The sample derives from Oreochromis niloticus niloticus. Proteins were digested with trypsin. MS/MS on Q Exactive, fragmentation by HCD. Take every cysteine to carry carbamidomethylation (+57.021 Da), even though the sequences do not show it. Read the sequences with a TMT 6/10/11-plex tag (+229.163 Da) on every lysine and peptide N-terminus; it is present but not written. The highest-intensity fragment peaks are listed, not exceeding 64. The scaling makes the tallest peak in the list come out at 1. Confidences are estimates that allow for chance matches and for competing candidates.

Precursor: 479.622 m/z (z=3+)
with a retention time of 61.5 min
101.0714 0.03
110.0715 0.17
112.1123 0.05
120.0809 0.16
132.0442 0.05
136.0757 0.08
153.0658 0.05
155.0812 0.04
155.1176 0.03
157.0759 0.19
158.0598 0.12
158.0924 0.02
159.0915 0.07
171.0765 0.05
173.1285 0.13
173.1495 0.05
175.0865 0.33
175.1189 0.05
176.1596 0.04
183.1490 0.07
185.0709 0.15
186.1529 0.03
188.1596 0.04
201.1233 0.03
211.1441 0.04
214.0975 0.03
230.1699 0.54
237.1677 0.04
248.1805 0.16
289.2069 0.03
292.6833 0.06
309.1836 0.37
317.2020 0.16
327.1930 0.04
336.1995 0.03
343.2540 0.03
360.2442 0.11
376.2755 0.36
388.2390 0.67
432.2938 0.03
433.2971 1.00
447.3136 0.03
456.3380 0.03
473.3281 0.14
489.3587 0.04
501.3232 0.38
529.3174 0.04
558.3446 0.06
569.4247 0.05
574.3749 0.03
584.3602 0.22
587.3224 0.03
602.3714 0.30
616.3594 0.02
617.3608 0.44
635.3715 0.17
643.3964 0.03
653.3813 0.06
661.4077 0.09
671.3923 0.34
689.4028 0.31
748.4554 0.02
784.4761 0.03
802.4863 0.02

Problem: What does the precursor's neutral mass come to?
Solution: 1435.844 Da = 3 × (m/z − 1.00728).

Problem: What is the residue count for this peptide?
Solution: Length: 9 residues.

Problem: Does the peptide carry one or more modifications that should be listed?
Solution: No reportable modification.

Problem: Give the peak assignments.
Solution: 376.28 = y1+, 635.37 = y3+, 748.46 = y4+, 388.24 = b2+, 501.32 = b3+, 602.37 = b4+, 689.40 = b5+, 802.49 = b6+, 617.36 = y3-H2O+, 584.36 = b4-H2O+, 671.39 = b5-H2O+, 784.48 = b6-H2O+, 360.24 = a2+, 473.33 = a3+, 574.37 = a4+, 661.41 = a5+, 101.07 = immonium Q, 230.17 = whole tag

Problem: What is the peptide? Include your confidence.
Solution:
#1 TGITSIMQK - 99%

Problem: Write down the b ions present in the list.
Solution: b2, b3, b4, b5 and b6.

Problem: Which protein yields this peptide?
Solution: Toll-like receptor 1 (LOC102076024, I3K9J3), residues 481 to 489; it is shared, with other genes numbering 1.

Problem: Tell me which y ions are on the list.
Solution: y1, y3 and y4.

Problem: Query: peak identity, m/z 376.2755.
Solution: The peak at m/z 376.2755 is y1+: the last residue (K), charge 1+.